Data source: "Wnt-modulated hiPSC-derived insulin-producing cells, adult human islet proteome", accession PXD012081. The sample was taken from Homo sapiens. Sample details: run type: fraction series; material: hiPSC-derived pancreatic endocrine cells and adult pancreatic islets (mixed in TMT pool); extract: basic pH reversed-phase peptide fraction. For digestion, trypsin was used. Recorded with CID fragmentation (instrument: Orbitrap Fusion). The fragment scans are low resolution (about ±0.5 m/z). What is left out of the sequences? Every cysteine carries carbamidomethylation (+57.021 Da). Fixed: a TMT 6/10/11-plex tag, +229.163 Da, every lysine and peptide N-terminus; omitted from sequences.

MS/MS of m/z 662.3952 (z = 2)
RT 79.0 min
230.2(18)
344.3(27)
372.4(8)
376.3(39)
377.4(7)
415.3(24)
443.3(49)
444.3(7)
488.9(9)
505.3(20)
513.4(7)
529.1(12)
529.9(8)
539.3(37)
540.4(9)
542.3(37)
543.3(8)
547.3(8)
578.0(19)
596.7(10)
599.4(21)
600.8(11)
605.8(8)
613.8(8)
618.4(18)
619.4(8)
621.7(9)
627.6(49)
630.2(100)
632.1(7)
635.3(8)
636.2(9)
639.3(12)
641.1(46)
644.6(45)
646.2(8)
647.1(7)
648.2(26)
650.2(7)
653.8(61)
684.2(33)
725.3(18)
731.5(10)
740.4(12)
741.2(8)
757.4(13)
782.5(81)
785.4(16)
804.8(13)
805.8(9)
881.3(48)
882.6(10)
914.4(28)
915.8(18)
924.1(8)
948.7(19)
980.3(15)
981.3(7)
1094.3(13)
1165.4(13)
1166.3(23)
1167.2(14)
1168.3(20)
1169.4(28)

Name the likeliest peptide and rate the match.
NVVGWYK (prob. 99%)

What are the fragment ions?
344.3: b1, 376.3: y1, 377.4: y1 isotope, 415.3: a2, 443.3: b2, 444.3: b2 isotope, 539.3: y2, 540.4: y2 isotope, 542.3: b3, 543.3: b3 isotope, 599.4: b4, 653.8: parent-H2O(2+), 782.5: y4, 785.4: b5